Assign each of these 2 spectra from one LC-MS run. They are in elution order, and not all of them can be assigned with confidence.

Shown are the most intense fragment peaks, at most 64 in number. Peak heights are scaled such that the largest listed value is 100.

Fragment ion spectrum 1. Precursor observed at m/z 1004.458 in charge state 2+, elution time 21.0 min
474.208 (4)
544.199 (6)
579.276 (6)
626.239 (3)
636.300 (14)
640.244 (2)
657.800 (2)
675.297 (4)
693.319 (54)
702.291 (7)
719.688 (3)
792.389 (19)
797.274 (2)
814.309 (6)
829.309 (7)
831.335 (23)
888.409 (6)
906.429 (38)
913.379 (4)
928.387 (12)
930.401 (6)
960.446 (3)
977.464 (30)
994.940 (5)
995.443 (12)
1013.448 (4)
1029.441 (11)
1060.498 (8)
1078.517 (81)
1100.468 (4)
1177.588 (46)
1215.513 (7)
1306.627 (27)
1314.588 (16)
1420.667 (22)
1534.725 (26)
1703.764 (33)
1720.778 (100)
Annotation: 474.208 [b4]; 579.276 [y6]; 636.300 [y7]; 693.319 [y8]; 702.291 [b6]; 792.389 [y9]; 814.309 [b7-NH3]; 831.335 [b7]; 888.409 [y10-H2O]; 906.429 [y10]; 913.379 [b8-NH3]; 930.401 [b8]; 960.446 [y11-NH3]; 977.464 [y11]; 995.443 [precursor-H2O++]; 1013.448 [b9-H2O]; 1060.498 [y12-H2O]; 1078.517 [y12]; 1177.588 [y13]; 1306.627 [y14]; 1420.667 [y15]; 1534.725 [y16]; 1703.764 [y18-NH3]; 1720.778 [y18]
Call: [+57.0215]-MVGENNEVTANVGGGSSSNK, 40% or M[+57.0215]VGENNEVTANVGGGSSSNK, 20%
The site of the modification is ambiguous.
Measured neutral mass: 2006.901 Da

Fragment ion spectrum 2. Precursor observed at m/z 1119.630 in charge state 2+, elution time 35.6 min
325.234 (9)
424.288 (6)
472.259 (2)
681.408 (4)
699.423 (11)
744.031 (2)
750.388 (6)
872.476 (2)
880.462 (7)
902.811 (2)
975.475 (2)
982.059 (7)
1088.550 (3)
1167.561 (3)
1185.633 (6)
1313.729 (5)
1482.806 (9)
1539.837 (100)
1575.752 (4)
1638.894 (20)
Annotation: 472.259 [b4]; 681.408 [b6-H2O]; 699.423 [b6]; 982.059 [y17++]; 1313.729 [y11]; 1539.837 [y13]; 1638.894 [y14]
Call: FQPVKVPEPTVDE[+57.0215]TIQILK, 20% or FQPVKVPEPTVD[+57.0215]ETIQILK, 15%
The site of the modification is ambiguous.
Measured neutral mass: 2237.245 Da

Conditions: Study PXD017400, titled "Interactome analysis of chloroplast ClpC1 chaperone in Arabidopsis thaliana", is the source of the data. The sample analysed here came from Arabidopsis thaliana. Recorded for this sample: material: rosette leaf, StrepTactin affinity eluate. Digestion of the proteins employed trypsin. Instrument | Q Exactive.